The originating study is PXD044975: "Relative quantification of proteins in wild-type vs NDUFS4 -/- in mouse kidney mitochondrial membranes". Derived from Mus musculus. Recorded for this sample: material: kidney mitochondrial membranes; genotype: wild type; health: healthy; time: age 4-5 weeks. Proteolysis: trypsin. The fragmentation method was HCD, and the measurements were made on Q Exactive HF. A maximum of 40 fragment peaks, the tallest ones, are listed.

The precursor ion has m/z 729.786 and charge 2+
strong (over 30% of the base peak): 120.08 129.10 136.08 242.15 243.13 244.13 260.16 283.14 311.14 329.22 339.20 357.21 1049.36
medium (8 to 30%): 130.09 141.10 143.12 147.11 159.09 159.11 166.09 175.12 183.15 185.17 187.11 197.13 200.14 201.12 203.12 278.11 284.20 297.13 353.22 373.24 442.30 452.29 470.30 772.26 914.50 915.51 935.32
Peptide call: DMHGDSEYNIMF (prob. 85%)
Modifications: none | Monoisotopic mass: 1457.5592 Da | Bond coverage: 5 of 11 | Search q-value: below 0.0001 | Species: Mus musculus
Fragment annotation:
120.08,imm(F)
136.08,imm(Y)
166.09,y(1)
297.13,y(2)
772.26,b(7)
935.32,b(8)
1049.36,b(9)